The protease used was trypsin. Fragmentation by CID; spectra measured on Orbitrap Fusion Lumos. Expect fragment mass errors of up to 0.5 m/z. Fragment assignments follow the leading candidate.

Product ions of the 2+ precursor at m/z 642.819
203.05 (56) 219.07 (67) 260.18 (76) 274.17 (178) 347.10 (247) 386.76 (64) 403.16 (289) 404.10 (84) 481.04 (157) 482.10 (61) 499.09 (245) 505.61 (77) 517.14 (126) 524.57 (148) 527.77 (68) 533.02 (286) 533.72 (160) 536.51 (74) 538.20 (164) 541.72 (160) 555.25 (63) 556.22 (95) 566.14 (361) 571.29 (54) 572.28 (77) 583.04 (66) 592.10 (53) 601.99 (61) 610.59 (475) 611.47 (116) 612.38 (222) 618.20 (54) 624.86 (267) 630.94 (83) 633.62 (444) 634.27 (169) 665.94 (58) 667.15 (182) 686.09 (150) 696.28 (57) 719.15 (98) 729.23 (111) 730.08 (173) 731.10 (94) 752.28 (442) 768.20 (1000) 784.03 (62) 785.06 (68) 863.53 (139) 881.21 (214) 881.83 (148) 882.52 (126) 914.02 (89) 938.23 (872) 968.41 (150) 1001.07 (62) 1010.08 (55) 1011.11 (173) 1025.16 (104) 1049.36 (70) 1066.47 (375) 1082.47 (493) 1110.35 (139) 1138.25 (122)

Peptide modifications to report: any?
None to report.

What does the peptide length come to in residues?
11 amino acid residues.

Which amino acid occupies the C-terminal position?
That is lysine (K).

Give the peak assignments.
260.18 = y2 +IK | 538.20 = y4 +YD | 667.15 = y5 +E | 768.20 = y6 +T | 881.21 = y7 +I | 968.41 = y8 +S | 1082.47 = y9 +N | 541.72 = y9++ | 592.10 = y10++ +T | 203.05 = b2 +TT | 517.14 = b5 +NSI | 618.20 = b6 +T | 1025.16 = b9 +EYD | 1138.25 = b10 +I | 499.09 = b5-H2O | 729.23 = b7-H2O | 730.08 = b7-NH3 | 633.62 = prec-H2O++ | 731.10 = b7-NH3 isotope

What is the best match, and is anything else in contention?
TTNSITEYDIK, 99%

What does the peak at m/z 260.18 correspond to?
It is y2 at m/z 260.18: the last 2 residues (IK), charge 1+.

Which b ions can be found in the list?
b2, b5, b6, b9 and b10.

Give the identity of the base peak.
The peak at m/z 768.20 comes from y6, that is, the last 6 residues (TEYDIK), charge 1+.